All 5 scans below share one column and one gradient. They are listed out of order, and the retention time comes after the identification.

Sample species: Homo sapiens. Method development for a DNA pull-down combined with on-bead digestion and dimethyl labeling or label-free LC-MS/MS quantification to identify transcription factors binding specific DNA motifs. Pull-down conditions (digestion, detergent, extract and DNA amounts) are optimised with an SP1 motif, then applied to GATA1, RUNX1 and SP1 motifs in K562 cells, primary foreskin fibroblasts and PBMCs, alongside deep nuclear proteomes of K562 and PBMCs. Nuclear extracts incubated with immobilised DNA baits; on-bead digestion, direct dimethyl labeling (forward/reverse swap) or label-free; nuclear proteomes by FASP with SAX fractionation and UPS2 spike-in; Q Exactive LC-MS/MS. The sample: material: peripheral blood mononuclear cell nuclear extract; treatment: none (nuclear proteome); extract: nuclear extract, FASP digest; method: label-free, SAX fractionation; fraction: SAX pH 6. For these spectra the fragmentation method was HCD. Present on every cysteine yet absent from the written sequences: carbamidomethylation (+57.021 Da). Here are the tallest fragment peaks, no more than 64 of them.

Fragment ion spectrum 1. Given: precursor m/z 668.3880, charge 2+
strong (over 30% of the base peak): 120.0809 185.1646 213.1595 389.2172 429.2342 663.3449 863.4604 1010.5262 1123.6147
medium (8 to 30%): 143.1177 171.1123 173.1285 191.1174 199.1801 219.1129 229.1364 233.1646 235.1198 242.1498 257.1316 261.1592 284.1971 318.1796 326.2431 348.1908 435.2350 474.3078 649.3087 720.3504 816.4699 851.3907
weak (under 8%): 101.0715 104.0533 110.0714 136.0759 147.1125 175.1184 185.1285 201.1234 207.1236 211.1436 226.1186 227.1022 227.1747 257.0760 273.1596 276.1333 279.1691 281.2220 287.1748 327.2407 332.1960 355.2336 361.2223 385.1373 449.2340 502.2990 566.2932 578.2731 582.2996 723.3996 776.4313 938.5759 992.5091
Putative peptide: VLLFSLPHPEAL - very high, 99%
Peak assignments: {"imm. H": 110.0714, "imm. F": 120.0809, "internal-SL-CO": 173.1285, "y2-H2O": 185.1285, "a2": 185.1646, "internal-LL-CO": 199.1801, "internal-SL": 201.1234, "internal-PH-CO": 207.1236, "internal-LP": 211.1436, "b2": 213.1595, "internal-PE": 227.1022, "internal-LL": 227.1747, "internal-LF-CO": 233.1646, "internal-PH": 235.1198, "internal-LF": 261.1592, "b3": 326.2431, "internal-LFS": 348.1908, "y4": 429.2342, "internal-SLPH": 435.2350, "y5": 566.2932, "y6": 663.3449, "y7": 776.4313, "y8": 863.4604, "y9": 1010.5262, "y10": 1123.6147}
Recorded at 228.4 min

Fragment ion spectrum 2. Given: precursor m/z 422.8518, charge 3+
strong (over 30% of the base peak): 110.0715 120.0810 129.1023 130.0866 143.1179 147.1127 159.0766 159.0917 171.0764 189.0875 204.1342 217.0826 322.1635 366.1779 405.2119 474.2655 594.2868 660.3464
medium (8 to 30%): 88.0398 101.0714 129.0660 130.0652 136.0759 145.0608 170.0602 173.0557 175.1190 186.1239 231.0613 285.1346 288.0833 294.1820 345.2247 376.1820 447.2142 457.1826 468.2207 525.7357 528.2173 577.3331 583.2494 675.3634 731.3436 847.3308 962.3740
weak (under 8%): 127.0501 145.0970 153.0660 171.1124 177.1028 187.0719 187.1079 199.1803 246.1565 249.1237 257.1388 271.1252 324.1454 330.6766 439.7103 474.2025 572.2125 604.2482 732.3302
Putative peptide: TDDGFHFAGDGK - very high, 99%
Peak assignments: {"imm. D": 88.0398, "internal-AG-CO": 101.0714, "imm. H": 110.0715, "imm. F": 120.0810, "internal-AG": 129.0660, "y1-H2O": 129.1023, "y1-NH3": 130.0866, "internal-DG-CO": 145.0608, "y1": 147.1127, "internal-DG": 173.0557, "y2-H2O": 186.1239, "y2-NH3": 187.1079, "a2": 189.0875, "y2": 204.1342, "b2": 217.0826, "internal-DD": 231.0613, "internal-FH-CO": 257.1388, "internal-FH": 285.1346, "internal-DDG": 288.0833, "y7^2+": 366.1779, "y4": 376.1820, "y8^2+": 439.7103, "y5": 447.2142, "internal-DGFH": 457.1826, "y9^2+": 468.2207, "y10^2+": 525.7357, "y11^2+": 583.2494, "y6": 594.2868, "y7": 731.3436}
Recorded at 52.1 min

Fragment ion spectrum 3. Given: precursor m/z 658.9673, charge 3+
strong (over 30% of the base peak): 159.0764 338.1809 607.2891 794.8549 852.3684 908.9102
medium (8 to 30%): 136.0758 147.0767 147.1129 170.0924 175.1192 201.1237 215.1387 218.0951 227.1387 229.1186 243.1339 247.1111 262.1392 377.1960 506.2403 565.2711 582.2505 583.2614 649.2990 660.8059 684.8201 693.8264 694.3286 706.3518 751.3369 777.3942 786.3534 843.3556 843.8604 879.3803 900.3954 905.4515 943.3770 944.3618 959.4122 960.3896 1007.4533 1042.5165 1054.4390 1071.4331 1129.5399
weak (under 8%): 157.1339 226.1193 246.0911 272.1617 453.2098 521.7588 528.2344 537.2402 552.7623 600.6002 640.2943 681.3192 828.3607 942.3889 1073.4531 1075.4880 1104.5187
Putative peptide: SALDSDEQSHQAVTEAMR - very high, 99%
Peak assignments: {"b2": 159.0764, "y1": 175.1192, "internal-VT": 201.1237, "internal-LD": 229.1186, "b3": 272.1617, "y3": 377.1960, "y4": 506.2403, "y9^2+": 521.7588, "y10^2+": 565.2711, "y5": 607.2891, "y12-H2O^2+": 684.8201, "y12^2+": 693.8264, "y12^2+ isotope": 694.3286, "y6": 706.3518, "y13^2+": 751.3369, "y7": 777.3942, "y14^2+": 794.8549, "y15-H2O^2+": 843.3556, "y15-NH3^2+": 843.8604, "y15^2+": 852.3684, "y16-NH3^2+": 900.3954, "y8": 905.4515, "y16^2+": 908.9102, "y9": 1042.5165, "y10": 1129.5399}
Recorded at 61.5 min

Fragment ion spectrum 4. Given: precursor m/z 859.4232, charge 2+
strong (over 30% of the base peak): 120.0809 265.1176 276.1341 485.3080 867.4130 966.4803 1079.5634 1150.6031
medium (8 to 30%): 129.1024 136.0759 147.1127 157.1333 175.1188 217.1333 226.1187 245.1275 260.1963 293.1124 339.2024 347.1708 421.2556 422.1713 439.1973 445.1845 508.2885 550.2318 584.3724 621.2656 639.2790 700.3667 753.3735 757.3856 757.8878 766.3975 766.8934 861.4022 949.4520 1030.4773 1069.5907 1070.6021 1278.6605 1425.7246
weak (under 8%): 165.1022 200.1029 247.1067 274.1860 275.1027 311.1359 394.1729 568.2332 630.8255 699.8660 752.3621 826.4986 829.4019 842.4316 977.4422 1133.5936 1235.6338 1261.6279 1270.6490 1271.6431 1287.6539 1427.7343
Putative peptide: EYFQALVNNMSFVR - very high, 99%
Peak assignments: {"imm. F": 120.0809, "imm. Y": 136.0759, "y1": 175.1188, "internal-QA": 200.1029, "a2": 265.1176, "y2": 274.1860, "b2-H2O": 275.1027, "internal-FQ": 276.1341, "b2": 293.1124, "internal-YF": 311.1359, "internal-FQA": 347.1708, "y3": 421.2556, "b3-H2O": 422.1713, "internal-YFQ": 439.1973, "y4": 508.2885, "b4-H2O": 550.2318, "b4": 568.2332, "b5-H2O": 621.2656, "y11-H2O^2+": 630.8255, "b5": 639.2790, "b6": 752.3621, "y6": 753.3735, "y7": 867.4130, "y8-NH3": 949.4520, "y8": 966.4803, "y9": 1079.5634, "y10": 1150.6031, "y11-NH3": 1261.6279, "y11": 1278.6605, "y12": 1425.7246}
Recorded at 225.3 min

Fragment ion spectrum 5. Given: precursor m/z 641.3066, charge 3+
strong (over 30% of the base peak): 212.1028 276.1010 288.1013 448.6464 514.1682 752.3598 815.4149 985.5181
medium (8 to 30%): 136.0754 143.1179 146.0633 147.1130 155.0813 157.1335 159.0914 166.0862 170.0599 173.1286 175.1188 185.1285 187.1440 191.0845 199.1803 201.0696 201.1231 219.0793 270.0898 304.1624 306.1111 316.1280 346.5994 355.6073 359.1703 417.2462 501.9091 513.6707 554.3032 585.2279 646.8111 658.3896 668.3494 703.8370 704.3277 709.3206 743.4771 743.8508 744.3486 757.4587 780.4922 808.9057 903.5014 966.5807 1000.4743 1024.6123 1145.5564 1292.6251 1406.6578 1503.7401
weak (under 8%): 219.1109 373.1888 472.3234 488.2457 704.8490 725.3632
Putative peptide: MSSLPNFCGIFNHLER - very high, 99%
Peak assignments: {"internal-SL-CO": 173.1286, "y1": 175.1188, "a2": 191.0845, "b2-H2O": 201.0696, "internal-SL": 201.1231, "internal-PN": 212.1028, "b2": 219.0793, "b3-H2O": 288.1013, "y2": 304.1624, "b3": 306.1111, "internal-PNF": 359.1703, "y3": 417.2462, "y4": 554.3032, "y10^2+": 646.8111, "y5": 668.3494, "y11^2+": 703.8370, "y12-NH3^2+": 743.8508, "y12-NH3^2+ isotope": 744.3486, "y12^2+": 752.3598, "y13^2+": 808.9057, "y6": 815.4149, "y8": 985.5181, "y9": 1145.5564, "y10": 1292.6251, "y11": 1406.6578, "y12": 1503.7401}
Recorded at 223.7 min